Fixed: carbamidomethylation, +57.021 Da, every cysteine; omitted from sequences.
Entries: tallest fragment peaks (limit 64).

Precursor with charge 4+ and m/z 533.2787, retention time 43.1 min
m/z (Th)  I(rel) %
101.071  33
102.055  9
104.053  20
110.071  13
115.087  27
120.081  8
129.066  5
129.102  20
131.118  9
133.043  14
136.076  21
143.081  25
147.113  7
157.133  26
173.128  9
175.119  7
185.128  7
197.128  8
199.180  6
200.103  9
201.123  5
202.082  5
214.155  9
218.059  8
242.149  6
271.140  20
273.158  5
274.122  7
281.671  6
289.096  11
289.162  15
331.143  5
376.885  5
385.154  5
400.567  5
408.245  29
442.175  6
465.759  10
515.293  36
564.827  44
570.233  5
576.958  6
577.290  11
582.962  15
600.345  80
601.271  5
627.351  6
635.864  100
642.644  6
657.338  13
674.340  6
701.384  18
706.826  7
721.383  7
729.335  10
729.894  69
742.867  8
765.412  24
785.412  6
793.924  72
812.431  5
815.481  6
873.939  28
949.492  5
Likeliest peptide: AAQLCGAGMAAVVDKIRENR 0.99
Calculated mass: 2129.0834 Da | Mass error: +1.1 ppm | Bond coverage: 15 of 19 | Protein: Hexokinase-1 (HK1, P19367) | Position in protein: 830-849 | Taxon: Homo sapiens
Peaks accounted for:
imm. Q	101.071
imm. E	102.055
imm. M	104.053
a2	115.087
int GA	129.066
imm. C(cam)	133.043
b2	143.081
y1	175.119
int AQ	200.103
int QL-CO	214.155
int CG	218.059
int QL	242.149
b3	271.140
int LC	274.122
int CGA	289.096
y2	289.162
int LCG	331.143
y9^3+	376.885
y10^3+	400.567
y6^2+	408.245
y7^2+	465.759
y8^2+	515.293
y9^2+	564.827
y16^3+	582.962
y10^2+	600.345
b6	601.271
y11-NH3^2+	627.351
y11^2+	635.864
y12^2+	701.384
y13-NH3^2+	721.383
b8	729.335
y13^2+	729.894
y14^2+	765.412
y15-NH3^2+	785.412
y15^2+	793.924
y6	815.481
y16^2+	873.939

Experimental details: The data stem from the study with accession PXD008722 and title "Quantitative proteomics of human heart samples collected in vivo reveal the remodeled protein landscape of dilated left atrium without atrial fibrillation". Source organism: Homo sapiens. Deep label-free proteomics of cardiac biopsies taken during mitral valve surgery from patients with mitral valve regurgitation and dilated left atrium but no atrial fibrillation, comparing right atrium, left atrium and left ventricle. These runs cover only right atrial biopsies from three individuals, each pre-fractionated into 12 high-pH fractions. Sample details: material: right atrium biopsy; clinical group: mitral valve regurgitation; fraction: 5. Digest: trypsin. These are HCD spectra acquired on Q Exactive.